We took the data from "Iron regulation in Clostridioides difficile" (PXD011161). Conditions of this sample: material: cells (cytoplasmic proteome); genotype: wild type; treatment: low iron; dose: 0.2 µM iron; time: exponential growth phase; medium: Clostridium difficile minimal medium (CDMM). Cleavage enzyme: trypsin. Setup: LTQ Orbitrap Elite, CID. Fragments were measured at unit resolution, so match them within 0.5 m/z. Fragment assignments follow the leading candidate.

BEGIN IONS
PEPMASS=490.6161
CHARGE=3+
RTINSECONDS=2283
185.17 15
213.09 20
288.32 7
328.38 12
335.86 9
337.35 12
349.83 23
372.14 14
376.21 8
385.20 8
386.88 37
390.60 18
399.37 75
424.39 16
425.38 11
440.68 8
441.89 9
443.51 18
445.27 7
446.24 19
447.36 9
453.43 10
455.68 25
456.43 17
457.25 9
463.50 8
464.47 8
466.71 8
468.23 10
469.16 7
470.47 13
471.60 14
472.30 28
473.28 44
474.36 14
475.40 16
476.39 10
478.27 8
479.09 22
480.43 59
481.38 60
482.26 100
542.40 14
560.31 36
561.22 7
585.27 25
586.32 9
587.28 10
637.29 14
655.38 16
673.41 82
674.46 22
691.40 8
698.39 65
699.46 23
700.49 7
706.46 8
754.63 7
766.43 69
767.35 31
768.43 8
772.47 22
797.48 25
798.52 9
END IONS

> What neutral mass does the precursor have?
1468.826 Da, found by subtracting 1.00728 from the m/z and multiplying the difference by 3.

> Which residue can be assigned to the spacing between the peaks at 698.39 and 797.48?
Gap 99.09: valine (V), residue mass 99.07.

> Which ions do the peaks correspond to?
  446.24 y4
  560.31 y5 +N
  673.41 y6 +I
  337.35 y6++
  772.47 y7 +V
  386.88 y7++
  443.51 y8++ +I
  585.27 b5
  698.39 b6 +I
  349.83 b6++
  797.48 b7 +V
  399.37 b7++
  455.68 b8++ +I
  561.22 y5 iso1
  586.32 b5 iso1
  674.46 y6 iso1
  699.46 b6 iso1
  798.52 b7 iso1

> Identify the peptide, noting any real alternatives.
NKQVDIVINTPTK, 99%

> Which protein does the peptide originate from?
Carbamoyl phosphate synthase large chain (carB1, A0AB74QDT2), residues 1004 to 1016 (other genes whose proteins hold it: 4).

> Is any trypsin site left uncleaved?
Cleavage was missed after K2, for a total of 1.